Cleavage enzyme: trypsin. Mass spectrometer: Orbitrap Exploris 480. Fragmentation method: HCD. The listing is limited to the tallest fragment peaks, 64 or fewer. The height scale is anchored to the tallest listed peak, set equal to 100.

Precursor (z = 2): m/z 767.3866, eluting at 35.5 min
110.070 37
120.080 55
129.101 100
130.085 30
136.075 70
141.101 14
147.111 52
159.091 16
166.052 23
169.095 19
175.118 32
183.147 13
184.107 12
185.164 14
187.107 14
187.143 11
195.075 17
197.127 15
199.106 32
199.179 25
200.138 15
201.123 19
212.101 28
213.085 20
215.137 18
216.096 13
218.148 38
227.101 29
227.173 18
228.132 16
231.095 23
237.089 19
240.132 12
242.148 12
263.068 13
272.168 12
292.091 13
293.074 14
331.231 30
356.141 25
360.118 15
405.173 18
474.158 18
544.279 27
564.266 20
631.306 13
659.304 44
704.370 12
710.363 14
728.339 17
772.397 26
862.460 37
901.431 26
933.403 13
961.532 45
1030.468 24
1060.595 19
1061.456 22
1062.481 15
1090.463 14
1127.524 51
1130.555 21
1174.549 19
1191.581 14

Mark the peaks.
129.101 (y1-H2O), 130.085 (y1-NH3), 147.111 (y1), 184.107 (a2), 195.075 (b2-NH3), 200.138 (y2-H2O), 201.123 (y2-NH3), 212.101 (b2), 218.148 (y2), 331.231 (y3), 360.118 (internal PDM[Oxidation]), 474.158 (b4), 710.363 (y13 2+), 862.460 (y8), 961.532 (y9), 1060.595 (y10)

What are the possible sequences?
NPDM[Oxidation]VVMDTAIIAK - almost certain
Another precursor seems to contribute: KLPDYAEDELPEEIDSANPR [z=3] - 175.118 (y1), 272.168 (y2), 544.279 (y5), 659.304 (y6), 901.431 (y8), 1030.468 (y9), 1127.524 (y10), 1174.549 (b10)